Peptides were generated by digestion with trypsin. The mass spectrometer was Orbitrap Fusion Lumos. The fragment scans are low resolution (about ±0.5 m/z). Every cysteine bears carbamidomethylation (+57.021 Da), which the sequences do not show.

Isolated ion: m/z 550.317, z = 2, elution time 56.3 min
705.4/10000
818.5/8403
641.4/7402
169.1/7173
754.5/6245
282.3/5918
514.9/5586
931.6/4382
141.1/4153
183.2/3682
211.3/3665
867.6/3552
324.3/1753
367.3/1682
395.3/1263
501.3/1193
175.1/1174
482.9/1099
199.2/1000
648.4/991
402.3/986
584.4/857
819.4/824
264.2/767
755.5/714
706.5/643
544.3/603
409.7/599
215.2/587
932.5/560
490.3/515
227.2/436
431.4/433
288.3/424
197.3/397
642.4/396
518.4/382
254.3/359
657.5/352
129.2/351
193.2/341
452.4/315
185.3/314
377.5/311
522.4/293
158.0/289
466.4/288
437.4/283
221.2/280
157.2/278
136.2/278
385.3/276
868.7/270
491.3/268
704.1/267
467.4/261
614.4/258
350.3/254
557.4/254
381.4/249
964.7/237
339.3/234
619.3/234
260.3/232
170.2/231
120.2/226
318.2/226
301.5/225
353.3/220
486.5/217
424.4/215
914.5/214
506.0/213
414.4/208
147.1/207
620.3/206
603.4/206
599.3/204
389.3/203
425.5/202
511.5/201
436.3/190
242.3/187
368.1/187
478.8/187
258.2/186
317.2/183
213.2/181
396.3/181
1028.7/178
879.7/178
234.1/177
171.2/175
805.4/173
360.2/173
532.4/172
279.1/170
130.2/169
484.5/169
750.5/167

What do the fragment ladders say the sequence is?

Taking the precursor at m/z 550.317 with its charge of 2+, we get a neutral mass of 1098.619 Da.

The y ladder begins at 19.018 (water plus a proton) and is read from the C-terminus:
y1 175.1: +156.1 = R
y2 288.3: +113.2 = L/I
y3 402.3: +114.0 = N
y4 501.3: +99.0 = V
y5 648.4: +147.1 = possibly F, or M(+15.99)
y6 705.4: +57.0 = G
y7 818.5: +113.1 = L/I
y8 931.6: +113.1 = L/I
Spacing between the final y ion and MH+: 168.0 = a gap, perhaps A + P

Reading the b ions from the N-terminus, with a proton (1.007) as the start:
b2 169.1: +168.1 = a gap, perhaps A + P
b3 282.3: +113.2 = L/I
b4 395.3: +113.0 = L/I
b5 452.4: +57.1 = G
b6 599.3: +146.9 = possibly F, or M(+15.99)

So far the sequence reads {168.1}LLG{146.9}VNLR, with masses in place of the unread parts. L is written for L/I.

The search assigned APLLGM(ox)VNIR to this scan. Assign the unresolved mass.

The gap of 168.1 is AP, calculated 168.090.
The gap of 146.9 is M(ox), calculated 147.035.
Peptide mass: 1098.622 Da (calculated).

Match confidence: 0.99
Labelled peaks: a2 = 141.1, y1-H2O = 157.2, b2 = 169.1, y1 = 175.1, a3 = 254.3, b3-H2O = 264.2, b3 = 282.3, y2 = 288.3, y6²⁺ = 353.3, a4 = 367.3, y3-NH3 = 385.3, b4 = 395.3, b4 iso1 = 396.3, y3 = 402.3, b5 = 452.4, y4 = 501.3, y9²⁺ = 514.9, b6 = 599.3, y5 = 648.4, y6 = 705.4, y6 iso1 = 706.5, y7 = 818.5, y7 iso1 = 819.4, y8-NH3 = 914.5, y8 = 931.6, y8 iso1 = 932.5